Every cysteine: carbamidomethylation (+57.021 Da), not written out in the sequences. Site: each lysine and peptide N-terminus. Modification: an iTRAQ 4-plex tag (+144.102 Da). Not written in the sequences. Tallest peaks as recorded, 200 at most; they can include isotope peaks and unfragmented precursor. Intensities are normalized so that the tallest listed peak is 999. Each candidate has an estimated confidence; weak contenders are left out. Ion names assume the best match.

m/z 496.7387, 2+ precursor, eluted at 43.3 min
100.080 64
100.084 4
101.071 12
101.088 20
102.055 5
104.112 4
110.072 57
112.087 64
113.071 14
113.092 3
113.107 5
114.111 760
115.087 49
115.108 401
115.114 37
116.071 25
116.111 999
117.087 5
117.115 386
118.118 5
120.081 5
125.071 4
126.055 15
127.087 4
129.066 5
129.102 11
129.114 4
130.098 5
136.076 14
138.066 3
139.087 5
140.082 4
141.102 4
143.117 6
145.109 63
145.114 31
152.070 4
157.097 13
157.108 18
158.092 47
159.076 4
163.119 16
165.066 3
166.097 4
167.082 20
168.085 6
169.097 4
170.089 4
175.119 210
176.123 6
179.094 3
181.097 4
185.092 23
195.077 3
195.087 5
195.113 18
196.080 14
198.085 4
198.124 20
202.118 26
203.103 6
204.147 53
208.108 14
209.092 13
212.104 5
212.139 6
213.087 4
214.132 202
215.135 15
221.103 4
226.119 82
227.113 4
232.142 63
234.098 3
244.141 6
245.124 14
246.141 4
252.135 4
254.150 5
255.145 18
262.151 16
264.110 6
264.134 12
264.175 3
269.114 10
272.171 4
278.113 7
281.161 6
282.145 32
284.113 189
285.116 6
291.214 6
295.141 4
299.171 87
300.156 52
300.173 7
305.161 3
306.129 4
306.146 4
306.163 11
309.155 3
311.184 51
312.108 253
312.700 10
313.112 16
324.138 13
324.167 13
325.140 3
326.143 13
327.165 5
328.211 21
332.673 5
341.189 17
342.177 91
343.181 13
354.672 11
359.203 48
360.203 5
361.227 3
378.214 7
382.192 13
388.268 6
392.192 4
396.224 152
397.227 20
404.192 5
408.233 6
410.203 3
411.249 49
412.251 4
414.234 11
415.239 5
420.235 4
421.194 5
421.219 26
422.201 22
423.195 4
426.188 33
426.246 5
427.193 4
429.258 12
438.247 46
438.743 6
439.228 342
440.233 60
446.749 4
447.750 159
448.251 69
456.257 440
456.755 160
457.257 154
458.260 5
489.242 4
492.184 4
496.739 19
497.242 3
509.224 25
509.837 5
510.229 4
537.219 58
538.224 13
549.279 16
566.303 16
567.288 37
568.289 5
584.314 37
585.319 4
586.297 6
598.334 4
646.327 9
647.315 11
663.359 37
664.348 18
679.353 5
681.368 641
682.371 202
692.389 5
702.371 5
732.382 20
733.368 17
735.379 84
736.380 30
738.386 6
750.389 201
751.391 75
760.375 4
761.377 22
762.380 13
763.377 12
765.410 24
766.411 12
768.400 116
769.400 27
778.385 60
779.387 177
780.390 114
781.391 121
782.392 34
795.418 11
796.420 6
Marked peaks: 175.119 y1 +R | 262.151 y2 +S | 359.203 y3 +P | 456.257 y4 +P | 584.314 y5 +Q | 681.368 y6 +P | 341.189 y6++ | 312.108 b1 +S[Phospho] | 537.219 b3 +PQ | 157.108 y1-H2O | 158.092 y1-NH3 | 244.141 y2-H2O | 245.124 y2-NH3 | 342.177 y3-NH3 | 438.247 y4-H2O | 439.228 y4-NH3 | 566.303 y5-H2O | 567.288 y5-NH3 | 663.359 y6-H2O | 664.348 y6-NH3 | 332.673 y6-NH3++ | 311.184 b2-H3PO4 | 284.113 a1 | 509.224 a3 | 447.750 precursor-H3PO4++ | 496.739 precursor++ | 157.097 int. PS-CO | 167.082 int. PS-H2O | 185.092 int. PS | 195.113 int. PP | 198.124 int. PQ-CO | 226.119 int. PQ | 264.134 int. PPS-H2O | 282.145 int. PPS | 410.203 int. QPPS | 101.071 imm(Q) | 112.087 imm(R-NH3) | 129.114 imm(R) | 145.109 whole tag | 114.111 reporter | 115.108 reporter | 115.114 reporter | 116.111 reporter | 117.115 reporter | 113.092 imm(R-NH3) M+1 | 118.118 reporter M+1 | 168.085 int. PS-H2O M+1 | 176.123 y1 M+1 | 285.116 a1 M+1 | 313.112 b1 M+1 | 343.181 y3-NH3 M+1 | 360.203 y3 M+1 | 440.233 y4-NH3 M+1 | 448.251 precursor-H3PO4++ M+1 | 457.257 y4 M+1 | 458.260 y4 M+2 | 497.242 precursor++ M+1 | 510.229 a3 M+1 | 538.224 b3 M+1 | 568.289 y5-NH3 M+1 | 585.319 y5 M+1 | 682.371 y6 M+1
Peptide: S[Phospho]PQPPSR
P(correct): 0.99
PTMs: phosphorylation on S1; Chemical formula: C36[13C]3H66N12[15N]O15P; Monoisotopic mass: 991.4610 Da; Precursor mass error: +1.9 ppm; Explained intensity: 68%; Bonds covered: 6 of 6; Source protein: Zinc finger CCCH domain-containing protein 18 (Zc3h18, Q0P678); Position in protein: 483-489; Precursor neutral mass: 991.463 Da; Residues the ladder does not order: none

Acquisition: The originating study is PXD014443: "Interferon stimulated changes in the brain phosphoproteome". Taxonomy: Mus musculus. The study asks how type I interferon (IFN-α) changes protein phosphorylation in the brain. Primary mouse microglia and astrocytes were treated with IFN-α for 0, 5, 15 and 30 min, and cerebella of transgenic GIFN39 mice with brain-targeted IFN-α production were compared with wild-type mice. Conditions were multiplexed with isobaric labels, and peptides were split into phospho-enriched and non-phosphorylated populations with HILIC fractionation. Conditions of this sample: material: primary astrocytes; extract: singly phosphorylated peptides; fraction: 2. enzyme=trypsin. Source instrument: Q Exactive.